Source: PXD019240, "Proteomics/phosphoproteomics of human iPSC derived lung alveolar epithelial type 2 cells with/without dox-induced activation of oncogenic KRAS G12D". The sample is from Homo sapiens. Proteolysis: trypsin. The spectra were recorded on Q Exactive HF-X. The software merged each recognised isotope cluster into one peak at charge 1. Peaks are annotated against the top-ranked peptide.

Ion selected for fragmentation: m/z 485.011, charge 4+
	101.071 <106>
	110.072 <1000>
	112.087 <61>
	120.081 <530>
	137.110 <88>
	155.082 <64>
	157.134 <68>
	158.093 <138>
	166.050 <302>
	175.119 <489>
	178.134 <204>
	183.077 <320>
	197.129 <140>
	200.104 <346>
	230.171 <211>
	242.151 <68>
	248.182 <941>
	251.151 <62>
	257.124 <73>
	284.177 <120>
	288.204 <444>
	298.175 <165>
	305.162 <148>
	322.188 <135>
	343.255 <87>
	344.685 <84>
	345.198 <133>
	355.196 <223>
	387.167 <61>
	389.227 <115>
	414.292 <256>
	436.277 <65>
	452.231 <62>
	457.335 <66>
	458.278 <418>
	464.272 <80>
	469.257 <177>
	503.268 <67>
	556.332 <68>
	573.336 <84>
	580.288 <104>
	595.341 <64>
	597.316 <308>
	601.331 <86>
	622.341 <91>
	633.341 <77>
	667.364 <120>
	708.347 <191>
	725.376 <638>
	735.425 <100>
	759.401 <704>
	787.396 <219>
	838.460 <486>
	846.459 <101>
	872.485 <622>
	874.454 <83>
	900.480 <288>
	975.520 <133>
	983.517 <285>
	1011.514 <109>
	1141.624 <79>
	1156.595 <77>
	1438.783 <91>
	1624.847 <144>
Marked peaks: immonium H at 110.072; y5+ at 725.376; immonium F at 120.081; y1+ at 175.119; y6+ at 838.460; y4+ at 597.316; cleaved tag at 230.171; y5-NH3+ at 708.347; y3+ at 469.257; y2-NH3+ at 305.162; y1-NH3+ at 158.093; y2+ at 322.188; y7+ at 975.520; immonium Q at 101.071; y4-NH3+ at 580.288; y3-NH3+ at 452.231; immonium R-NH3 at 112.087
Ranked matches: {"[TMT6plex]-AQLADSFHLQQFFR": "95%"}
Modified residues: a TMT 6/10/11-plex tag on the N-terminus
Elemental formula: C87[13C]4H134N23[15N]O23
Theoretical neutral mass: 1936.0158 Da
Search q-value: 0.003
Measured neutral mass: 1936.015 Da
Order taken from the database: A1-F7